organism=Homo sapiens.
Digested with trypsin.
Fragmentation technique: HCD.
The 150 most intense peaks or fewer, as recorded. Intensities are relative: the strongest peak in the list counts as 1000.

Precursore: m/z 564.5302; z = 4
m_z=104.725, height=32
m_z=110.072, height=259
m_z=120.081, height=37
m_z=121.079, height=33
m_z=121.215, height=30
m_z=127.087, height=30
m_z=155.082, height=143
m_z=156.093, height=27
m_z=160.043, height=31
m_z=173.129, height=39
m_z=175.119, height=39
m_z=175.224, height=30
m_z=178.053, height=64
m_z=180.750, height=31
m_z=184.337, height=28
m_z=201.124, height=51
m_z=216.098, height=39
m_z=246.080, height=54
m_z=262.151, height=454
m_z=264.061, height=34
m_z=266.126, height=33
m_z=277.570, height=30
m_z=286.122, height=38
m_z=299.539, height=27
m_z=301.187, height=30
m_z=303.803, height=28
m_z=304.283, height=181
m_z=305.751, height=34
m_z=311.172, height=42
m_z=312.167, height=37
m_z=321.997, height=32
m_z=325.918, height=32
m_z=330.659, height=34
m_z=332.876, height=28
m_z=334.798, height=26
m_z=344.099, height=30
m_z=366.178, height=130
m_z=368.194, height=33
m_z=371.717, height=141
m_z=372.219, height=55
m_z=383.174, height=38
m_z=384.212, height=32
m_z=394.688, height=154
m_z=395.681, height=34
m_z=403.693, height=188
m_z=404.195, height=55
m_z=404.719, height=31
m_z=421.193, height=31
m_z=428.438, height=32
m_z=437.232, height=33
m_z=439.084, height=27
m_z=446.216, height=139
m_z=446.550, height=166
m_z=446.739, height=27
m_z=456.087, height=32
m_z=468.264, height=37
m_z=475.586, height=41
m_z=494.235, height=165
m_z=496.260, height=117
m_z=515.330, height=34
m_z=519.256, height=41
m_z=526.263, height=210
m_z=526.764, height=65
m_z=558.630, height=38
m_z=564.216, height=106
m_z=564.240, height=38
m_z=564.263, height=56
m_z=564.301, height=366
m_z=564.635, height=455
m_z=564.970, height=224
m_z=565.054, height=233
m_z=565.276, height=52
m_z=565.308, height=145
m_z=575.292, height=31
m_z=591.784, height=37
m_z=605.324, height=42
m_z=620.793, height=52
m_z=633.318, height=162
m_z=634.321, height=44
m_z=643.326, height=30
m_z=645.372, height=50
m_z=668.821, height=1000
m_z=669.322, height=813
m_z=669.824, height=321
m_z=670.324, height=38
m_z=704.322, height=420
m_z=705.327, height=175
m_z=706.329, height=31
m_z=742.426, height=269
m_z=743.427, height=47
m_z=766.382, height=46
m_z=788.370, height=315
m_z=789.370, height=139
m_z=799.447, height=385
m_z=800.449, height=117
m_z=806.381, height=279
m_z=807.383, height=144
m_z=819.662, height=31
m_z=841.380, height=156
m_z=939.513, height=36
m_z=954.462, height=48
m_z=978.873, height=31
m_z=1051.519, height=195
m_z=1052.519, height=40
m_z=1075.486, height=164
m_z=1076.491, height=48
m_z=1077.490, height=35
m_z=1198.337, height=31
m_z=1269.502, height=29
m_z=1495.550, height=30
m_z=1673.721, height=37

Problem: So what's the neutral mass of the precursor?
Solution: 2254.092 Da, from (m/z − 1.00728) × 4.

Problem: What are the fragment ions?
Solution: 175.119 -> y1; 262.151 -> y2; 704.322 -> y6; 841.380 -> y7; 421.193 -> y7²⁺; 954.462 -> y8; 1051.519 -> y9; 526.263 -> y9²⁺; 591.784 -> y10²⁺; 668.821 -> y12²⁺; 446.216 -> y12³⁺; 366.178 -> b3; 494.235 -> b4; 806.381 -> b7; 403.693 -> b7²⁺; 788.370 -> b7-H2O; 394.688 -> b7-H2O²⁺; 201.124 -> a2; 127.087 -> int(PG-CO); 155.082 -> int(PG); 216.098 -> int(NT); 266.126 -> int(HQ); 286.122 -> int(PGM); 383.174 -> int(PGMP); 496.260 -> int(PGMPL); 633.318 -> int(PGMPLH); 110.072 -> immonium H; 404.195 -> b7²⁺ M+1; 446.550 -> y12³⁺ M+1; 526.764 -> y9²⁺ M+1; 634.321 -> int(PGMPLH) M+1; 669.322 -> y12²⁺ M+1; 669.824 -> y12²⁺ M+2; 670.324 -> y12²⁺ M+3; 705.327 -> y6 M+1; 706.329 -> y6 M+2; 789.370 -> b7-H2O M+1; 807.383 -> b7 M+1; 1052.519 -> y9 M+1

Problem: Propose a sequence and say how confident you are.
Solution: DLHQPNTIPGMPLHPETDSR
Match probability: 99%

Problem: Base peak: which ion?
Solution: What appears at m/z 668.821 is y12²⁺, namely the last 12 residues (PGMPLHPETDSR), charge 2+.